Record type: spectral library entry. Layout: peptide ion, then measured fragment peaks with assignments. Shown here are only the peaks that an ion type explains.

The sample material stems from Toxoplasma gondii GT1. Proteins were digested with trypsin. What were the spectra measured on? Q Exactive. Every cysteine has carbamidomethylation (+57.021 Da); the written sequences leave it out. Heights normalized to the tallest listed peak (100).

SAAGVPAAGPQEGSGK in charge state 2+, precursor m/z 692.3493
101.072 3 immonium Q
102.056 1 immonium E
129.102 7 y1-H2O
131.083 2 a2
141.102 3 int PA-CO
143.082 2 int AA
155.083 1 int GP
159.077 6 b2
169.097 7 int PA
186.125 1 y2-H2O
187.109 1 y2-NH3
204.136 1 y2
212.104 3 b3-H2O
226.119 2 int PQ
228.136 2 int AGV
230.113 5 b3
240.135 4 int PAA
254.151 2 int GVP
259.140 3 a4
269.124 13 b4-H2O
287.135 28 b4
297.156 4 int PAAG
348.188 2 y4
358.209 19 a5
368.193 8 b5-H2O
386.204 12 b5
477.234 2 y5
499.749 18 y11++
522.269 2 int PAAGPQ
684.339 1 y7-H2O
702.339 6 y7
741.358 1 y8-H2O
759.363 13 y8
830.399 12 y9
901.433 6 y10
980.479 5 y11-H2O
998.491 100 y11
1154.587 1 y13
Probability correct: 0.99

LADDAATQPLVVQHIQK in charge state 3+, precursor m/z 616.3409
129.102 11 y1-H2O
130.086 5 y1-NH3
147.113 6 y1
157.133 42 a2
185.129 26 b2
257.161 5 y2-H2O
258.111 6 int DAA
258.144 6 y2-NH3
275.173 7 y2
300.156 9 b3
302.099 38 int ADD
310.213 4 int PLV
365.192 5 int VQH
373.136 20 int ADDA
379.209 7 int QHI
388.256 5 y3
415.182 7 b4
464.261 5 int VVQH
486.222 5 b5
525.318 17 y4
531.329 20 y9++
537.339 5 int PLVVQ
586.847 15 y10-NH3++
636.347 6 y5-NH3
640.291 5 b7-H2O
653.377 14 y5
674.400 16 int PLVVQH
752.445 30 y6
768.354 5 b8-H2O
786.365 4 b8
851.506 24 y7
964.588 10 y8
1061.649 100 y9
1172.682 8 y10-NH3
1189.696 4 y10
1290.750 7 y11
Probability correct: 0.99

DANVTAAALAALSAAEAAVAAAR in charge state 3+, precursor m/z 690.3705
159.076 35 a2
175.117 38 y1
187.072 15 b2
301.114 81 b3
372.186 31 a4
388.229 48 y4
400.179 23 b4
487.298 39 y5
558.333 63 y6
629.368 56 y7
714.336 20 b8
758.408 58 y8
829.445 92 y9
900.486 47 y10
987.513 100 y11
1100.593 35 y12
1171.639 23 y13
1172.637 29 y13 M+1
Probability correct: 0.99

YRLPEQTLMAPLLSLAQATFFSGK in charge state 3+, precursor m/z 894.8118
201.122 11 int LS
204.133 15 y2
211.143 30 int LP
282.177 13 int APL
291.164 28 y3
324.227 18 int PLL
411.260 12 int PLLS
435.729 9 b7-H2O++
436.225 12 b7-NH3++
438.230 24 y4
444.730 12 b7++
501.267 9 b8++
585.302 37 y5
593.309 10 b10-H2O++
602.311 13 b10++
602.808 14 b10++ M+1
686.351 29 y6
757.385 40 y7
787.409 14 b6
868.420 12 y8-NH3
870.454 13 b7-H2O
885.435 31 y8
888.444 14 b7
956.483 75 y9
1069.566 29 y10
1104.588 11 a9
1132.575 30 b9
1156.597 61 y11
1175.613 33 a10
1203.623 100 b10
1269.663 31 y12
1413.749 13 b12
1479.802 31 y14
Probability correct: 0.99

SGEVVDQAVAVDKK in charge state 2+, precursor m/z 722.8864
101.071 9 immonium Q
102.055 6 immonium E
117.066 4 a2
129.103 15 y1-H2O
130.087 6 y1-NH3
145.061 18 b2
147.112 13 y1
159.077 4 int GE-CO
187.072 9 int GE
199.145 4 int VV
200.103 13 int QA
201.124 6 int EV-CO
229.117 13 int EV
242.150 19 int AVA
244.093 4 int DQ
244.129 7 int DK
246.109 5 a3
256.093 4 b3-H2O
274.103 100 b3
275.207 24 y2
286.140 6 int GEV
315.130 7 int DQA
343.199 6 int VDK
345.177 20 a4
355.162 5 b4-H2O
373.172 50 b4
385.208 3 int GEVV
390.235 20 y3
414.197 8 int VDQA
454.232 4 b5-H2O
472.239 8 b5
489.303 13 y4
536.803 5 y10++
560.339 34 y5
586.332 9 y11++
587.263 6 b6
659.405 19 y6
730.447 19 y7
786.363 9 b8
841.476 11 y8-NH3
858.500 17 y8
885.426 4 b9
955.518 4 y9-H2O
973.529 81 y9
1055.572 4 y10-NH3
1072.602 62 y10
1171.666 12 y11
Probability correct: 0.99

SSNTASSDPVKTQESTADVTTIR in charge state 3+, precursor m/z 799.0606
169.134 13 int PV-CO
173.091 6 int TA
175.072 10 b2
175.119 20 y1
188.102 7 int NT-CO
197.129 10 int PV
198.088 13 int NT-H2O
216.098 31 int NT
230.113 7 int TQ
271.104 9 b3-H2O
288.202 6 y2
289.115 13 b3
325.223 23 int PVK
345.141 9 int QES
372.152 34 b4-H2O
389.252 12 y3
390.162 32 b4
443.187 40 b5-H2O
444.174 13 b5-NH3
461.198 16 b5
490.299 36 y4
530.218 9 b6-H2O
531.206 6 b6-NH3
589.367 71 y5
683.369 13 int PVKTQE
704.395 60 y6
716.862 7 y13-NH3++
725.382 45 y13++
732.279 6 b8-H2O
733.267 6 b8-NH3
750.288 6 b8
775.431 62 y7
814.444 17 y15-H2O++
814.936 21 y15-NH3++
823.443 100 y15++
876.480 51 y8
880.959 14 y16++
924.473 28 y17++
928.401 6 b10-H2O
929.393 7 b10-NH3
958.987 10 y18-H2O++
959.481 16 y18-NH3++
963.511 90 y9
967.989 99 y18++
994.509 8 y19-H2O++
994.997 13 y19-NH3++
1003.506 65 y19++
1045.016 6 y20-H2O++
1054.026 27 y20++
1092.555 68 y10
1102.524 6 b22-NH3++
1111.031 7 b22++
1203.580 12 y11-NH3
1220.611 33 y11
1303.645 15 y12-H2O
1304.626 11 y12-NH3
1321.661 83 y12
1449.746 21 y13
Probability correct: 0.99